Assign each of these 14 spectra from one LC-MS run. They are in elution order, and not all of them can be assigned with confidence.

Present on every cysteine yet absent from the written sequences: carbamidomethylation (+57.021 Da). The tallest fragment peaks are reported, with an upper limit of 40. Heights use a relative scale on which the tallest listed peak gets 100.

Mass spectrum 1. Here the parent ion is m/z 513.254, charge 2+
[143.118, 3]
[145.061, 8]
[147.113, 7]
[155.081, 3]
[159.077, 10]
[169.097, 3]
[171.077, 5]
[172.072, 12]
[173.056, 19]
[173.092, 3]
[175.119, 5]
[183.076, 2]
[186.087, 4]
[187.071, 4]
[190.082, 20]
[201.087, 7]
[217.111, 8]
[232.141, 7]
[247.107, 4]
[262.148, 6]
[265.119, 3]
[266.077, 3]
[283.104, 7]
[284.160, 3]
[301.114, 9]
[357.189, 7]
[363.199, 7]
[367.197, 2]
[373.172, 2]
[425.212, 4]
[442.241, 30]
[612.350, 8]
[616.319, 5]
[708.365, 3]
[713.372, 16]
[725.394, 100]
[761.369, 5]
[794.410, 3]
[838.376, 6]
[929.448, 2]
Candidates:
1. GDAGEPGLPGR - medium
2. GDAGPEGLPGR - very low
The order of two neighbouring residues is in doubt.
Fragment assignments (first sequence): [(145.06, "a2"), (155.08, "internal PG"), (159.08, "internal DA-28"), (173.06, "b2"), (175.12, "y1"), (187.07, "internal DA"), (232.14, "y2"), (283.10, "b4-18"), (301.11, "b4"), (363.20, "y7^2"), (708.37, "y7-17"), (725.39, "y7")]

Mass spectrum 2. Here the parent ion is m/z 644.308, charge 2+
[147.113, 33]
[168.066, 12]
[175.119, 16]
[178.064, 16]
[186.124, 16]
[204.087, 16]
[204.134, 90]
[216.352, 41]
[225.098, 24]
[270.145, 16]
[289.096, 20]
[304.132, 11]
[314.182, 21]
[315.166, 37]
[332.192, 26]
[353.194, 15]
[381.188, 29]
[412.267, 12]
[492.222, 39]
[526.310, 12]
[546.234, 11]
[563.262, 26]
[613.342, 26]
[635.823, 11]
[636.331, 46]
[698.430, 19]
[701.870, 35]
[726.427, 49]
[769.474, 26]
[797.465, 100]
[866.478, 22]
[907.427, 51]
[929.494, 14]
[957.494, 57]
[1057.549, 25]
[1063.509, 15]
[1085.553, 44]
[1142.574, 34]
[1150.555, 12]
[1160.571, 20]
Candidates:
1. HSGVPAQSDSFR - fairly high
Fragment assignments: [(175.12, "y1"), (225.10, "b2"), (353.19, "a4"), (381.19, "b4"), (907.43, "y8"), (1063.51, "y10"), (1150.56, "y11")]

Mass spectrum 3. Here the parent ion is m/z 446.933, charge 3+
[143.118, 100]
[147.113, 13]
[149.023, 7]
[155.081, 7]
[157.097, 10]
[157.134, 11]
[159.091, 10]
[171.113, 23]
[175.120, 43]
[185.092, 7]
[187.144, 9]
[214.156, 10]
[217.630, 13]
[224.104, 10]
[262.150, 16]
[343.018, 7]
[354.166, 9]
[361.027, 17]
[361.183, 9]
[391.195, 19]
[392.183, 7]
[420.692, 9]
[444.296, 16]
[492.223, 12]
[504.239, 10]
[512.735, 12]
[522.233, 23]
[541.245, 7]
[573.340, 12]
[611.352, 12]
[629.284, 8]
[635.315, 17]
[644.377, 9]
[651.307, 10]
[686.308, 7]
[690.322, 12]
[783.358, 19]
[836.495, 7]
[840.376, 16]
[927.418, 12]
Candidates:
1. ALRKPEAEGVIR - fairly high
Fragment assignments: [(157.13, "a2"), (175.12, "y1"), (444.30, "y4"), (573.34, "y5"), (644.38, "y6")]
Likely also present: GLSGPSGPGHMADR (3+), giving b2 171.11, y3 361.18, y4 492.22, y5 629.28, y6 686.31, y7 783.36, y8 840.38

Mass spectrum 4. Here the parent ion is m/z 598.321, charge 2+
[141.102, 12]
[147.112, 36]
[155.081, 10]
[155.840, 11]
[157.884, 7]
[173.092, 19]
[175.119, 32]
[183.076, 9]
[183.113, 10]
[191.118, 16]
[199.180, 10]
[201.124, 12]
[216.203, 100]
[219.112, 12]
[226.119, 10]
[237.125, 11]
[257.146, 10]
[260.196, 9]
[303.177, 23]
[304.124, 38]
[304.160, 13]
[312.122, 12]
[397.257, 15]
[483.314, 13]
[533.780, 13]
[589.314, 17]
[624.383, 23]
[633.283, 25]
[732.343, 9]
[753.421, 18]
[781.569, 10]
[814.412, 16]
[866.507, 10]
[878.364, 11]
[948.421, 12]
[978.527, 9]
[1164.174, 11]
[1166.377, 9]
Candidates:
1. EAELEVQHLK - high
Fragment assignments: [(147.11, "y1"), (173.09, "a2"), (183.08, "b2-18"), (260.20, "y2"), (312.12, "b3-18"), (397.26, "y3"), (589.31, "p-18^2"), (624.38, "y5"), (753.42, "y6"), (866.51, "y7"), (978.53, "y8-17")]

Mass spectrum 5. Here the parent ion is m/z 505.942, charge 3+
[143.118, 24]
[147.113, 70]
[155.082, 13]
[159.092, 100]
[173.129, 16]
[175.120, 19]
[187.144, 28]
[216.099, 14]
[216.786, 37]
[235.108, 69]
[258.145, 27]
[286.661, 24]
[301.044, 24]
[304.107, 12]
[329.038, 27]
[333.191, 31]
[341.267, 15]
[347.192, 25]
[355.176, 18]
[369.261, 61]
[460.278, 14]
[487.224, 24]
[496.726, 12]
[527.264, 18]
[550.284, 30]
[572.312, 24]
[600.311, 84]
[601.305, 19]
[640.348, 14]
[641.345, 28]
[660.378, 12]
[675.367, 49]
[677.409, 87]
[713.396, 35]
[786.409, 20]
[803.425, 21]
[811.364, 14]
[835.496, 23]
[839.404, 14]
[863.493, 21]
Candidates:
1. SNRELLQSQLAEK - high
Fragment assignments: [(147.11, "y1"), (235.11, "b4-18^2"), (258.15, "y2-18"), (347.19, "y3"), (460.28, "y4"), (487.22, "b4"), (572.31, "a5"), (600.31, "b5"), (675.37, "y6"), (713.40, "b6"), (786.41, "y7-17"), (803.43, "y7")]
Likely also present: RVLPPNWK (2+), giving y2 333.19, b3 369.26, y5 641.35, b6 677.41, b7 863.49

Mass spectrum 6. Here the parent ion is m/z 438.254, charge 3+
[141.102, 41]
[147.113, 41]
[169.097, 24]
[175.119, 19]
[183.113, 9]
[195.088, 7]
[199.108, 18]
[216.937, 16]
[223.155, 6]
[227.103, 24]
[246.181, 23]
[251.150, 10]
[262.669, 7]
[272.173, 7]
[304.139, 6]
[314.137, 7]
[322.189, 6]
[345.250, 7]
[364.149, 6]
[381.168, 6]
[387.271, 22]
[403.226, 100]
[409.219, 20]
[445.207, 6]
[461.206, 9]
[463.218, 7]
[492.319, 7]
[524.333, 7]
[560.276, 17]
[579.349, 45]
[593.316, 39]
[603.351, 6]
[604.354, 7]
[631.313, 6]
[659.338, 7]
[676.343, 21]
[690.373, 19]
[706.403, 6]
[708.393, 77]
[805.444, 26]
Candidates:
1. YLRQDLHLVR - fairly high
Fragment assignments: [(175.12, "y1"), (262.67, "y4^2"), (387.27, "y3"), (524.33, "y4"), (676.34, "b5")]

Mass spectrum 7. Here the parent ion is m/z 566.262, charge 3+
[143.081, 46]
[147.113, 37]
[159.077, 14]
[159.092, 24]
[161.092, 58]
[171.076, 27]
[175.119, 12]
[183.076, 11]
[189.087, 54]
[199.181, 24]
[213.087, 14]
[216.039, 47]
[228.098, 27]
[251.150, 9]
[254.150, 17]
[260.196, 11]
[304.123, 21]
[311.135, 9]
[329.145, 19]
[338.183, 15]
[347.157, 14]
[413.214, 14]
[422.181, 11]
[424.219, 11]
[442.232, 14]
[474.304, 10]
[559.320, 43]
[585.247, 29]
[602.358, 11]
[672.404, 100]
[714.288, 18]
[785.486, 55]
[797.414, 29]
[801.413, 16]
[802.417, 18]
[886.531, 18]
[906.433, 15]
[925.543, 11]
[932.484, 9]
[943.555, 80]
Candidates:
1. RLPTEAEWEYSCR - fairly high
Fragment assignments: [(159.09, "Imm-W"), (175.12, "y1"), (422.18, "y3"), (585.25, "y4"), (714.29, "y5"), (797.41, "b7")]
Likely also present: STGTLLNNAIK (2+), giving y1 147.11, b2 189.09, y2 260.20, b4 347.16, y5 559.32, y6 672.40, y7 785.49, b8 801.41, y8 886.53, y9 943.56

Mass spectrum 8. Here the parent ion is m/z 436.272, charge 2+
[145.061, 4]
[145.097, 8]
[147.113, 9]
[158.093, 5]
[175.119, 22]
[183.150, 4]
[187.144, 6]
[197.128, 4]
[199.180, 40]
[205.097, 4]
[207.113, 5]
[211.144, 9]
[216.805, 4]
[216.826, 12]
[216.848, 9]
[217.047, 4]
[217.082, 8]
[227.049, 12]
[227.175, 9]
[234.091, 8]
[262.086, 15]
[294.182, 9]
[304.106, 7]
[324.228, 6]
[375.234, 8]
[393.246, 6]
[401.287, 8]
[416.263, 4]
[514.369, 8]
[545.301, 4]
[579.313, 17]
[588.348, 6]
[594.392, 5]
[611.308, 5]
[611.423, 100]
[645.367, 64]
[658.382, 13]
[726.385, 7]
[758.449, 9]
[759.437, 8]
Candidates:
1. LLGNVSLR - high
Fragment assignments: [(158.09, "y1-17"), (175.12, "y1"), (199.18, "a2"), (227.18, "b2"), (375.23, "y3"), (588.35, "y5"), (645.37, "y6"), (758.45, "y7")]

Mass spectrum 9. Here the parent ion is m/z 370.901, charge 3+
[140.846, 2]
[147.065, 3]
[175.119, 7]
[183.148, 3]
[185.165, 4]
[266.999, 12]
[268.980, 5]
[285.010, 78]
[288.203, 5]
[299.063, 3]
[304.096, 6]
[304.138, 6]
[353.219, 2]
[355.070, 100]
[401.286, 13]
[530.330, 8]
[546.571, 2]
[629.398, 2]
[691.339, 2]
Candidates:
1. LPTVALDLLR - fairly high
Fragment assignments: [(175.12, "y1"), (183.15, "a2"), (288.20, "y2"), (401.29, "y3"), (629.40, "y5")]

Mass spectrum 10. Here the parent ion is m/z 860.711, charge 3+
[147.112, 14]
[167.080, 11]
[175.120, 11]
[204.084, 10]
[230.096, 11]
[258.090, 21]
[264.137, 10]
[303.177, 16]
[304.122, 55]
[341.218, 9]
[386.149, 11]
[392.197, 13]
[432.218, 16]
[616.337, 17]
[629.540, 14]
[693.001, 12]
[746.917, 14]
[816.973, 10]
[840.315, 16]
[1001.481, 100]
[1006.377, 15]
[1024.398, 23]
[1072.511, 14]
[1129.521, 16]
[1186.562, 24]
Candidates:
1. CGDHPCLPSPCLGGAPCQALEAGR - fairly high
Fragment assignments: [(175.12, "y1"), (230.10, "internal PC-28"), (258.09, "internal PC"), (303.18, "y3"), (386.15, "internal PCQ"), (432.22, "y4"), (616.34, "y6"), (840.32, "b7"), (1001.48, "y9"), (1006.38, "b9-18"), (1024.40, "b9"), (1072.51, "y10"), (1129.52, "y11"), (1186.56, "y12")]

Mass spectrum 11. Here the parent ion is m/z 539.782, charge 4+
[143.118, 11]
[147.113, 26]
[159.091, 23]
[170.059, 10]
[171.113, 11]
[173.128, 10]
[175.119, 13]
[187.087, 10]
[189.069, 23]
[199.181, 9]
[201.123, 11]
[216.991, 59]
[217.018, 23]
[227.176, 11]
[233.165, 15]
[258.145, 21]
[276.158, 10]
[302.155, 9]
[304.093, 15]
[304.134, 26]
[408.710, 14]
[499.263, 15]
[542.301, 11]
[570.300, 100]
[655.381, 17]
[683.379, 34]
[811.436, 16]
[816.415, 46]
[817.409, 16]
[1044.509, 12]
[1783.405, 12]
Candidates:
1. NRDLAIQLGMLDPAEKDEK - fairly high
Fragment assignments: [(143.12, "internal LG-28"), (147.11, "y1"), (171.11, "internal LG"), (187.09, "y3-18^2"), (189.07, "internal GM"), (258.15, "y2-18"), (276.16, "y2"), (302.16, "internal LGM"), (408.71, "y7^2"), (499.26, "b4"), (542.30, "a5"), (570.30, "b5"), (683.38, "b6"), (811.44, "b7"), (816.42, "y7"), (1044.51, "y9")]

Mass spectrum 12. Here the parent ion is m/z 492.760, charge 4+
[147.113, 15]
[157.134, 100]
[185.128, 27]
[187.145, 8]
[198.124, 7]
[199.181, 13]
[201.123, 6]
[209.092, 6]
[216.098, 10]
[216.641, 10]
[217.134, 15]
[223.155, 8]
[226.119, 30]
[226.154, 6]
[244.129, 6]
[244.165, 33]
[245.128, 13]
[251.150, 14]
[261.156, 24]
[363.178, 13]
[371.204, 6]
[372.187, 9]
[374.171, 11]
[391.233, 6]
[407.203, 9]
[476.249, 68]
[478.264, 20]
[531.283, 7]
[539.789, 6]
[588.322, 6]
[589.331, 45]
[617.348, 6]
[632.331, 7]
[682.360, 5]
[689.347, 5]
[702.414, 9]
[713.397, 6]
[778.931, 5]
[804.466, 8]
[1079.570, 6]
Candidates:
1. TVRDLSAFSQNM(ox)TQILK - low
Fragment assignments: [(147.11, "y1"), (187.15, "y3^2"), (201.12, "b2"), (539.79, "y9^2")]

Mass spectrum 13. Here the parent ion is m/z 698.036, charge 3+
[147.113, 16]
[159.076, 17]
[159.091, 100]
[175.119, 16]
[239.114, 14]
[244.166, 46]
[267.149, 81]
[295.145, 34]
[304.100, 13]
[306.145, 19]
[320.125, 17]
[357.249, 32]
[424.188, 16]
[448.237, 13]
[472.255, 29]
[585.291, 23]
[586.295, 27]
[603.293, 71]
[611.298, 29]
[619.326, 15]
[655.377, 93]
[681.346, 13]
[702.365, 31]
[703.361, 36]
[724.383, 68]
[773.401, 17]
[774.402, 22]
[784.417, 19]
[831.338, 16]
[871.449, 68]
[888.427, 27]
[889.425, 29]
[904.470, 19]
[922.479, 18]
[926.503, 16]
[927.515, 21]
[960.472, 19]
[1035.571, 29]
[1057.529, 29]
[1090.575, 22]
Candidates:
1. THIQMLPTLWSEPSNPLK - high
Fragment assignments: [(147.11, "y1"), (159.09, "Imm-W"), (239.11, "b2"), (357.25, "y3"), (611.30, "b5"), (655.38, "y6"), (724.38, "b6"), (784.42, "y7"), (871.45, "y8"), (904.47, "b8-18"), (922.48, "b8"), (1035.57, "b9"), (1057.53, "y9")]

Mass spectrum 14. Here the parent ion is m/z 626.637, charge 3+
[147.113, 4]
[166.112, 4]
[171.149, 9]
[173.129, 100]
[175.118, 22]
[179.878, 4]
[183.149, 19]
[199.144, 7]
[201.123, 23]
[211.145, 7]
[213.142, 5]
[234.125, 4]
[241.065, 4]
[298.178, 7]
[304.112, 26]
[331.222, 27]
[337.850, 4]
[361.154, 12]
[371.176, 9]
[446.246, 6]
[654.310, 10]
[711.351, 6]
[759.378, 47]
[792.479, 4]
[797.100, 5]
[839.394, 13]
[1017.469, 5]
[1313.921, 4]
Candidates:
1. SLCPISWVSTWDDRR - fairly high
Fragment assignments: [(166.11, "y2^2"), (173.13, "a2"), (175.12, "y1"), (183.15, "internal PI-28"), (201.12, "b2"), (211.15, "internal PI"), (298.18, "internal PIS"), (331.22, "y2"), (361.15, "b3"), (371.18, "internal LCP"), (446.25, "y3"), (654.31, "y10^2"), (759.38, "y12^2"), (839.39, "y13^2"), (1017.47, "y8-17")]

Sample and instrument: Species of origin: Bos taurus. Sample conditions: material: anterior pituitary; time: 21 weeks of age. The protein sample was treated with trypsin for digestion. Fragment spectra were generated by HCD and measured on Q Exactive HF.